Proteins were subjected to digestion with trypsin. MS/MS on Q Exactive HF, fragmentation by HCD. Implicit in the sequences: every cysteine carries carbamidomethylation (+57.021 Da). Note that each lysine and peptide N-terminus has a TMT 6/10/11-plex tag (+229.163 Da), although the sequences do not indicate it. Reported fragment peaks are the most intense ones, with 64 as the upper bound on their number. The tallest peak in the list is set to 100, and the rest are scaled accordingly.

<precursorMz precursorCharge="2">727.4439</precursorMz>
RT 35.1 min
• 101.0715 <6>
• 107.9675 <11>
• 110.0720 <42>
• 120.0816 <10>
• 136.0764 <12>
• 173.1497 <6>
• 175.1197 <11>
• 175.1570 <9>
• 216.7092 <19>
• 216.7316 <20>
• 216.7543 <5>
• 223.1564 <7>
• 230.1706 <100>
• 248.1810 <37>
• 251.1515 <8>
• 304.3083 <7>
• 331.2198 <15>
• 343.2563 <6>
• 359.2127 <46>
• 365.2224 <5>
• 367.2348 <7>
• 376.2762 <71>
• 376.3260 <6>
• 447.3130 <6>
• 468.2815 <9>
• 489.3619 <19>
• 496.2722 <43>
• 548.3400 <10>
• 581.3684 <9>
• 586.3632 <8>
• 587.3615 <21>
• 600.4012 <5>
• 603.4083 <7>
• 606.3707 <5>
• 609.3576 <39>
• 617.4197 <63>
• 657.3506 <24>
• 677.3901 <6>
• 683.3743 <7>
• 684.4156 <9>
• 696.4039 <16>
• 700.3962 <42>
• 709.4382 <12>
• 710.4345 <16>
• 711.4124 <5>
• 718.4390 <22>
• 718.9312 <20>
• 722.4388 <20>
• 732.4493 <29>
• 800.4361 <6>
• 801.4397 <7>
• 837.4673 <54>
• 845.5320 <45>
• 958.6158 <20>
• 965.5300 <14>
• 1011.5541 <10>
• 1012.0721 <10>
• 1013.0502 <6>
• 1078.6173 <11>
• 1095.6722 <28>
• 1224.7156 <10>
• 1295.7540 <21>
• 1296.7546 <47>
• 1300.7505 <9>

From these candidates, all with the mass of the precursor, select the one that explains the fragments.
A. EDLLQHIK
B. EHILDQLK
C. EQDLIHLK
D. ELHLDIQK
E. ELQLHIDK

EHILDQLK, candidate B. For the b and y ions, the match counts are 8 for A, 15 for B, 7 for C, 11 for D and 5 for E.

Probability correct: 99%
Interpreted peaks:
m/z 230.1706: intact tag
m/z 376.2762: y1
m/z 617.4197: y3
m/z 837.4673: b5
m/z 359.2127: b1
m/z 845.5320: y5
m/z 496.2722: b2
m/z 110.0720: imm(H)
m/z 609.3576: b3
m/z 732.4493: y4
m/z 1095.6722: y7
m/z 718.4390: precursor-H2O++
m/z 718.9312: precursor-NH3++
m/z 722.4388: b4
m/z 958.6158: y6
m/z 489.3619: y2
m/z 331.2198: a1
m/z 965.5300: b6
m/z 1078.6173: b7
m/z 548.3400: y7++
m/z 581.3684: a3
m/z 468.2815: a2
m/z 251.1515: internal HI
m/z 223.1564: internal HI-CO
m/z 101.0715: imm(Q)